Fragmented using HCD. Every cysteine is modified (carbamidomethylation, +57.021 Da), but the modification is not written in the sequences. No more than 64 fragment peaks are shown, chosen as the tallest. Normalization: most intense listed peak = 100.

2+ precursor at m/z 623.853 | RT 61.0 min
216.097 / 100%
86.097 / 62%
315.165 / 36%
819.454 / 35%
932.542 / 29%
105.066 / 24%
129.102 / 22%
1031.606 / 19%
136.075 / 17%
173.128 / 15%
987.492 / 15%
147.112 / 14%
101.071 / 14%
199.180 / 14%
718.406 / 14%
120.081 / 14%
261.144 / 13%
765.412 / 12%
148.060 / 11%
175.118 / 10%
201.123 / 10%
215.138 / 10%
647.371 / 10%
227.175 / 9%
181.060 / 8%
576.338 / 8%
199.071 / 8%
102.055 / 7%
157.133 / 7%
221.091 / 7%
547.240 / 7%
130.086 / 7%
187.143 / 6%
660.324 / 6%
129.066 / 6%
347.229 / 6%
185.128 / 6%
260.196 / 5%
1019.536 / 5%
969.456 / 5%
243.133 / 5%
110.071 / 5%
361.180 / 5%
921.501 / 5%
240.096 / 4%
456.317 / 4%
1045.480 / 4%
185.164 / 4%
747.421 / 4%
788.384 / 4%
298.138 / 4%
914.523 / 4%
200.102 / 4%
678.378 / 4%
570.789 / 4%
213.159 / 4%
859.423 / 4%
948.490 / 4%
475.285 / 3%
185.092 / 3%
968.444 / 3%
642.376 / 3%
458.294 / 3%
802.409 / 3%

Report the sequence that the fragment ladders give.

For the precursor at m/z 623.853 in charge state 2+, the neutral mass is 1245.691 Da.

Take water plus a proton (19.018) as the start and read the y series from the C-terminus:
y1 147.112: +128.094 = K
y2 260.196: +113.084 = L/I
y3 347.229: +87.033 = S
y4 475.285: +128.056 = Q
y5 576.338: +101.053 = T
y6 647.371: +71.033 = A
y7 718.406: +71.035 = A
y8 819.454: +101.048 = T
y9 932.542: +113.088 = L/I
y10 1031.606: +99.064 = V
Remainder from the last y ion to MH+: 215.09 = tentatively N + T, or Q + S, order unknown

b series | from N-terminus | start H+ (1.007):
b2 216.097: +215.090 = tentatively N + T, or Q + S, order unknown
b3 315.165: +99.068 = V

Combined: [215.090 Da]VLTAATQSLK. These steps give only the mass of each gap. I and L are not distinguished.

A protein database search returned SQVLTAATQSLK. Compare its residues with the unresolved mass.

SQ accounts for the 215.090 gap (calc. 215.091).
The whole peptide comes to 1245.693 Da, against 1245.691 measured.

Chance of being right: 99%
Peaks accounted for:
147.112	y1
260.196	y2
347.229	y3
475.285	y4
576.338	y5
647.371	y6
718.406	y7
819.454	y8
932.542	y9
1031.606	y10
216.097	b2
315.165	b3
129.102	y1-18
130.086	y1-17
914.523	y9-18
199.071	b2-17
298.138	b3-17
173.128	internal SL-28
185.164	internal VL-28
187.143	internal LT-28
201.123	internal SL
213.159	internal VL
215.138	internal LT
86.097	imm. L/I
101.071	imm. Q